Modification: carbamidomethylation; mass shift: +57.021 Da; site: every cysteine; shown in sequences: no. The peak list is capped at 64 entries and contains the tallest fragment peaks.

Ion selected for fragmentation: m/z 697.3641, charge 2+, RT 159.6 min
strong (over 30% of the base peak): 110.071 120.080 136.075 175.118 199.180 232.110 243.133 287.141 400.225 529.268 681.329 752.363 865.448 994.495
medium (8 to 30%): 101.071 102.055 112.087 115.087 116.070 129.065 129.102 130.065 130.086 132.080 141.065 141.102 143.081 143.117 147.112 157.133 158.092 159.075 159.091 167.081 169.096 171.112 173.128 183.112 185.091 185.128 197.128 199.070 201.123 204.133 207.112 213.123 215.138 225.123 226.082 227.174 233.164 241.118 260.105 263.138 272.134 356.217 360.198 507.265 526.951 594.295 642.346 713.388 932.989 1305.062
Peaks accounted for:
mz,ion
120.080,imm. F
287.141,b2
752.363,y7
681.329,y6
865.448,y8
529.268,b4
994.495,y9
175.118,y1
400.225,b3
594.295,y5
507.265,y4
102.055,imm. E
356.217,internal-LLE
158.092,y1-NH3
713.388,b6
112.087,imm. R-NH3
642.346,b5
360.198,y3
272.134,y2-NH3
Likeliest peptide: (ac)-MLLELASSFANR
Certainty: 99%
Formula: C61H100N16O19S
Share of listed intensity explained: 42%
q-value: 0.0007
From protein: Phosphotransferase (bma-hxk-1.1, A0A0I9NBR7)
Residues: 1-12
Protein's organism: Brugia malayi
Measured neutral mass: 1392.714 Da
Order not shown by the fragments: M1-L2, A10-N11

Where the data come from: Taxonomy: Brugia malayi. The sample: material: microfilariae; time: microfilariae; treatment: PNGase F deglycosylation in 18O water; extract: total tryptic peptides (no enrichment). Enzyme used for proteolysis: trypsin. Note that the data were acquired on Q Exactive with HCD fragmentation.